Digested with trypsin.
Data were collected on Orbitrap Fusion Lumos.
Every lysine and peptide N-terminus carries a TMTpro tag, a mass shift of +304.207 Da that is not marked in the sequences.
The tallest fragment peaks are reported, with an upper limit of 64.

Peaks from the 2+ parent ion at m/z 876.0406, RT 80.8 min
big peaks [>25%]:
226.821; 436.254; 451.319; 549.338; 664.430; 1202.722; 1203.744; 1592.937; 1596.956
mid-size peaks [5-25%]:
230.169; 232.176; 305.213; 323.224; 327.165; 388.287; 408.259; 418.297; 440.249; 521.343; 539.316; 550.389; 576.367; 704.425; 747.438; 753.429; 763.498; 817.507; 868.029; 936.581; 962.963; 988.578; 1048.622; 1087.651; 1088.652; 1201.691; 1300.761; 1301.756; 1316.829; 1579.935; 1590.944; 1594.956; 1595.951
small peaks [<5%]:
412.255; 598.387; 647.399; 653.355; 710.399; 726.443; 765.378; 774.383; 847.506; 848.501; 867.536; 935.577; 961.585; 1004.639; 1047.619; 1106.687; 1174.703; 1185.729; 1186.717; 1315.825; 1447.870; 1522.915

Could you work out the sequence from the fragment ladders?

The precursor is at m/z 876.0406, its charge is 2+, and its neutral mass is 1750.067 Da.

Stepping through the y ions from the C-terminus, beginning from water plus a proton (19.018):
y1 451.319: +432.301 = K(+304.21)
y2 550.389: +99.070 = V
y3 664.430: +114.041 = N
y4 763.498: +99.068 = V
y6 1004.639: +241.141 = a gap (could be L/I + Q, in either order)
y ion 1315.825: +311.186 = a gap (residues unknown)
Taking the last y ion from MH+ leaves 435.25 = M with the terminal +304.21

b series, read from the N-terminus, starting from a proton (1.007):
b1 436.254: +435.247 = M with the terminal +304.21
b2 549.338: +113.084 = L/I
b4 747.438: +198.100 = a gap (could be P + T, in either order)
b6 988.578: +241.140 = a gap (could be L/I + Q, in either order)
b7 1087.651: +99.073 = V
b8 1201.691: +114.040 = N
b9 1300.761: +99.070 = V
End of the b ladder to MH+ - H2O: 432.30 = K(+304.21)

Partial sequence: ML(198.100 Da)(241.140 Da)VNVK. Read L as L or I.

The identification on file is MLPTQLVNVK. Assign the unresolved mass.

198.100 = PT (calculated 198.100)
241.140 = QL (calculated 241.143)
Peptide mass: 1750.067 Da (calculated).

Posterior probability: 99%
Annotation: 451.319 is y1 +K; 550.389 is y2 +V; 664.430 is y3 +N; 763.498 is y4 +V; 1004.639 is y6 +QL; 1315.825 is y9 +LPT; 436.254 is b1 +M; 549.338 is b2 +L; 747.438 is b4 +PT; 988.578 is b6 +QL; 1087.651 is b7 +V; 1201.691 is b8 +N; 1300.761 is b9 +V; 647.399 is y3-NH3; 1088.652 is y7-NH3; 408.259 is a1; 521.343 is a2; 327.165 is int(PTQ); 440.249 is int(LPTQ); 539.316 is int(PTQLV); 305.213 is cleaved tag